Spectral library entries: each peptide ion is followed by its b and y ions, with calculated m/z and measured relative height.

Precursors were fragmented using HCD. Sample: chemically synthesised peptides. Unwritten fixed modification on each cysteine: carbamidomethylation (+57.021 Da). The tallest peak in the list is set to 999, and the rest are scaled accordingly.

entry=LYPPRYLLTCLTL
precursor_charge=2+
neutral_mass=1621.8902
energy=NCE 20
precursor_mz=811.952
     peak_mz       Height   Annotation
--------------------------------------
     233.150           61           y2
     277.155           82           b2
     506.264           17           y4
     607.312           27           y5
     625.352           44        y10++
     639.339           25        b10++
     673.879          999        y11++
     695.881           88        b11++
     746.405          161        b12++
     755.410           28        y12++
     790.425           16           b6
     903.509           16           b7
    1016.593           39           b8
    1117.641           28           b9
    1249.697           28          y10
    1277.671           16          b10
    1346.750           90          y11
    1390.755           46          b11

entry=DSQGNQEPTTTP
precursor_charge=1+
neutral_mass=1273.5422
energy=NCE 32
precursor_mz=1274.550
     peak_mz       Height   Annotation
--------------------------------------
     116.071           92           y1
     203.066           32           b2
     217.118           83           y2
     318.166           45           y3
     331.125           70           b3
     388.146           93           b4
     419.214           33           y4
     502.189          239           b5
     516.266          999           y5
     630.248          402           b6
     645.309           87           y6
     759.290          808           b7
     773.368           32           y7
     856.343           39           b8
     957.391           74           b9
    1058.438           49          b10
    1159.486           52          b11

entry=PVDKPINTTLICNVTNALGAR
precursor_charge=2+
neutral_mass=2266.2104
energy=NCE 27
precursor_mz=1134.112
     peak_mz       Height   Annotation
--------------------------------------
     197.128          217           b2
     312.155          423           b3
     440.250          999           b4
     702.389          166           y7
     764.430          214           b7
     978.538          653        y18++
    1036.052          364        y19++
    1075.531          469          y10
    1079.609          241          b10
    1188.615          216          y11
    1192.694          225          b11
    1301.699          186          y12
    1402.747          275          y13
    1503.795          179          y14
    1617.838          361          y15
    1827.974          917          y17

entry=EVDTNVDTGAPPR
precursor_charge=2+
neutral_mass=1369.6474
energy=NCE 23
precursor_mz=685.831
     peak_mz       Height   Annotation
--------------------------------------
     175.119           15           y1
     229.118          110           b2
     272.172           39           y2
     344.145           44           b3
     369.224          999           y3
     440.262           60           y4
     445.193           51           b4
     463.738            9         y9++
     497.283          143           y5
     559.236           67           b5
     571.775           43        y11++
     598.331          146           y6
     621.310           12        y12++
     658.304          109           b6
     713.358          523           y7
     773.331           24           b7
     812.426          198           y8
     874.379           20           b8
     926.469          167           y9
     931.400           16           b9
    1002.437          177          b10
    1027.517           94          y10
    1099.490            6          b11
    1142.544          270          y11
    1196.543            3          b12

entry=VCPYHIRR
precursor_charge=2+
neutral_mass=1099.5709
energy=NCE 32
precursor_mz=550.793
     peak_mz       Height   Annotation
--------------------------------------
     175.119          463           y1
     260.106          377           b2
     291.185           74         y4++
     421.243          999         y6++
     501.259          481         y7++
     581.363           91           y4
     841.479          449           y6
     926.466          211           b7

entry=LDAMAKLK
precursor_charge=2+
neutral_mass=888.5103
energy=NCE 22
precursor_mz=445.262
     peak_mz       Height   Annotation
--------------------------------------
     147.113           72           y1
     229.118          610           b2
     260.197           42           y2
     300.155          205           b3
     331.207          277         y6++
     388.292           46           y3
     388.720          178         y7++
     431.196           23           b4
     459.329          235           y4
     502.233           26           b5
     590.369          263           y5
     630.328           30           b6
     661.407          999           y6
     743.412           86           b7
     776.433          583           y7

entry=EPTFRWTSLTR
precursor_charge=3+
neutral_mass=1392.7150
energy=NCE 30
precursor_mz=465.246
     peak_mz       Height   Annotation
--------------------------------------
     175.119          154           y1
     238.645           23         y4++
     276.167          189           y2
     389.251          263           y3
     460.259          561         y7++
     476.283          912           y4
     533.793          658         y8++
     577.330          378           y5
     584.317          999         y9++
     632.844           58        y10++
     763.410          128           y6